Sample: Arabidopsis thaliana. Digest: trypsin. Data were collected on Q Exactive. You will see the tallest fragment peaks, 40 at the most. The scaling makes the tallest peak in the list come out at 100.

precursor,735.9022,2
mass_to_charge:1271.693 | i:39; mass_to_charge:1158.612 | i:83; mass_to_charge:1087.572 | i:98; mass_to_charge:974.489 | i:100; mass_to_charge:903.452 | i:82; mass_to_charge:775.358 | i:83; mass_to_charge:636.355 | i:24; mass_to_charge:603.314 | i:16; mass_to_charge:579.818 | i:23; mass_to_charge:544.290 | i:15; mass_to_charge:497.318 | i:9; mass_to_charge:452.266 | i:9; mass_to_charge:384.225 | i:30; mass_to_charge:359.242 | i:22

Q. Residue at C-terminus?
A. Arginine (R).

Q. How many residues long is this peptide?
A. Length: 14 residues.

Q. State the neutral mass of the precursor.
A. The m/z less the proton mass (1.00728), all multiplied by 2, is 1469.790 Da.

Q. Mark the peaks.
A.
y3 359.24
y5 603.31
y7 775.36
y8 903.45
y9 974.49
y10 1087.57
y10(2+) 544.29
y11 1158.61
y11(2+) 579.82
y12 1271.69
y12(2+) 636.36
b4 384.23

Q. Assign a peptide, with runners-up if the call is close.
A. AQLALAKGDEDLAR, 99%

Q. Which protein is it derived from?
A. Membrane-associated protein VIPP1, chloroplastic (VIPP1, O80796), residues 146 to 159; it is shared, with other genes numbering 6.

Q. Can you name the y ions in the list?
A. y3, y5, y7, y8, y9, y10, y11 and y12.